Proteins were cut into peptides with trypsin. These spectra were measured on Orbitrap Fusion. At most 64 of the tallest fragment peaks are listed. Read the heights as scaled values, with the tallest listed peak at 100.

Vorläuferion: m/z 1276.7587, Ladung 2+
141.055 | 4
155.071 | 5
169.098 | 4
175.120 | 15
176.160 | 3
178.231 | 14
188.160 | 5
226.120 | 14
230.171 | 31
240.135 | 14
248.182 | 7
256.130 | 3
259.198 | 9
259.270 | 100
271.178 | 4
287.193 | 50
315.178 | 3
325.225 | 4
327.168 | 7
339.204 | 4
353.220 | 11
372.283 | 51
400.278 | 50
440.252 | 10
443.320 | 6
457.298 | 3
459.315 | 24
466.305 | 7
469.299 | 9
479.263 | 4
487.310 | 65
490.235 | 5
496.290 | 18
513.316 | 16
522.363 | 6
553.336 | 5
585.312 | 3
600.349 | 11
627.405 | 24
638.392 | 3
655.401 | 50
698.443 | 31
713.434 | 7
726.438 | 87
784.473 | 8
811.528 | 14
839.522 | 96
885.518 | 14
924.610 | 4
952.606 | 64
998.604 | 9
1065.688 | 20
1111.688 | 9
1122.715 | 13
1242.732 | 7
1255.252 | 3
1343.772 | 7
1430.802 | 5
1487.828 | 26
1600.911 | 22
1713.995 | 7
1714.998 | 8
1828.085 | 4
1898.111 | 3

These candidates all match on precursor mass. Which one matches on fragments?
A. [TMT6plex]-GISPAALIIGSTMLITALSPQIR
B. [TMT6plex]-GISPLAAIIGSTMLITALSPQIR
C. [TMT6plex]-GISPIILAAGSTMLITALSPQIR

A, namely [TMT6plex]-GISPAALIIGSTMLITALSPQIR. Matched b and y fragment ions: 24 for A, 21 for B and 17 for C.

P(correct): 0.99
Fragment assignments: y1 +R at 175.12, y4 +PQI at 513.32, y5 +S at 600.35, y6 +L at 713.43, y7 +A at 784.47, y8 +T at 885.52, y9 +I at 998.60, y10 +L at 1111.69, y11 +M at 1242.73, y12 +T at 1343.77, y13 +S at 1430.80, y14 +G at 1487.83, y15 +I at 1600.91, y16 +I at 1714.00, y18 +AL at 1898.11, b1 +[TMT6plex]-G at 287.19, b2 +I at 400.28, b3 +S at 487.31, b5 +PA at 655.40, b6 +A at 726.44, b7 +L at 839.52, b8 +I at 952.61, b9 +I at 1065.69, b10 +G at 1122.72, y2-NH3 at 271.18, y4-NH3 at 496.29, b3-H2O at 469.30, a1 at 259.20, a2 at 372.28, a3 at 459.32, a5 at 627.41, a6 at 698.44, a7 at 811.53, a8 at 924.61, PA internal at 169.10, PQ internal at 226.12, PAA internal at 240.14, SPA internal at 256.13, SPAA internal at 327.17, PQI internal at 339.20, PAAL internal at 353.22, PAALI internal at 466.31, intact tag at 230.17, y16 isotope at 1715.00